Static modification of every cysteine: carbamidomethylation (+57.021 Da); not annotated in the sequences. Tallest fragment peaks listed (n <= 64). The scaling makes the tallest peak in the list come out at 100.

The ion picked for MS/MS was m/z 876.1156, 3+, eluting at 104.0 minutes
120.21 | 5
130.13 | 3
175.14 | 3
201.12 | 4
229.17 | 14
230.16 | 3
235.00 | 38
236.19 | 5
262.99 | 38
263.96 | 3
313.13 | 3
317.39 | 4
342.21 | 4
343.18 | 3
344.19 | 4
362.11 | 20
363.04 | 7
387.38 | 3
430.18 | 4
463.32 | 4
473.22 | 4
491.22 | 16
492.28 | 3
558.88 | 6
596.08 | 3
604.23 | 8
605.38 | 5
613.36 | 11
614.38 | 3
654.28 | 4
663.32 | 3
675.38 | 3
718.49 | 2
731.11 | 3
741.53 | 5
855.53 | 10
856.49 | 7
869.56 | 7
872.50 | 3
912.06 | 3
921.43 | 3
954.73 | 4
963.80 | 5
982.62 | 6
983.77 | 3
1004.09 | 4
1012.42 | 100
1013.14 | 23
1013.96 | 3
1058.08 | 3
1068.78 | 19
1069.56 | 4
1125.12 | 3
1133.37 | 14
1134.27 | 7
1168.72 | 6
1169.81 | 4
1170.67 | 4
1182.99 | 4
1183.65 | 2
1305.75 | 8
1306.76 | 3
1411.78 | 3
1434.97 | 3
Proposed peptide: DFVELPSQLYEHWLQQPEVLR - 99%
PTMs: none | Elemental formula: C122H180N30O35 | Monoisotopic mass: 2625.3227 Da | Intensity explained: 65% | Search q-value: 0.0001 | Organism: Methylorubrum extorquens
Interpreted peaks:
120.21 | 5 [imm. F]
130.13 | 3 [unassigned]
175.14 | 3 [y(1)]
201.12 | 4 [unassigned]
229.17 | 14 [unassigned]
230.16 | 3 [unassigned]
235.00 | 38 [a(2)]
236.19 | 5 [unassigned]
262.99 | 38 [b(2)]
263.96 | 3 [unassigned]
313.13 | 3 [unassigned]
317.39 | 4 [unassigned]
342.21 | 4 [unassigned]
343.18 | 3 [unassigned]
344.19 | 4 [b(3)-H2O]
362.11 | 20 [b(3)]
363.04 | 7 [b(3) M+1]
387.38 | 3 [y(3)]
430.18 | 4 [unassigned]
463.32 | 4 [unassigned]
473.22 | 4 [b(4)-H2O]
491.22 | 16 [b(4)]
492.28 | 3 [b(4) M+1]
558.88 | 6 [unassigned]
596.08 | 3 [unassigned]
604.23 | 8 [b(5)]
605.38 | 5 [unassigned]
613.36 | 11 [y(5)]
614.38 | 3 [y(5) M+1]
654.28 | 4 [unassigned]
663.32 | 3 [unassigned]
675.38 | 3 [unassigned]
718.49 | 2 [unassigned]
731.11 | 3 [unassigned]
741.53 | 5 [y(6)]
855.53 | 10 [unassigned]
856.49 | 7 [unassigned]
869.56 | 7 [y(7)]
872.50 | 3 [unassigned]
912.06 | 3 [unassigned]
921.43 | 3 [unassigned]
954.73 | 4 [unassigned]
963.80 | 5 [unassigned]
982.62 | 6 [y(8)]
983.77 | 3 [y(8) M+1]
1004.09 | 4 [unassigned]
1012.42 | 100 [y(16)++]
1013.14 | 23 [unassigned]
1013.96 | 3 [unassigned]
1058.08 | 3 [unassigned]
1068.78 | 19 [y(17)++]
1069.56 | 4 [unassigned]
1125.12 | 3 [unassigned]
1133.37 | 14 [y(18)++]
1134.27 | 7 [unassigned]
1168.72 | 6 [y(9)]
1169.81 | 4 [y(9) M+1]
1170.67 | 4 [unassigned]
1182.99 | 4 [unassigned]
1183.65 | 2 [unassigned]
1305.75 | 8 [y(10)]
1306.76 | 3 [y(10) M+1]
1411.78 | 3 [unassigned]
1434.97 | 3 [unassigned]

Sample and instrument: The sample derives from Methylorubrum extorquens PA1. Sample details: strain: PA1; material: bacterial cells. Proteolysis: trypsin. The instrument in this experiment was Orbitrap Fusion; ions were fragmented by HCD. Fragment m/z values are accurate only to about 0.5.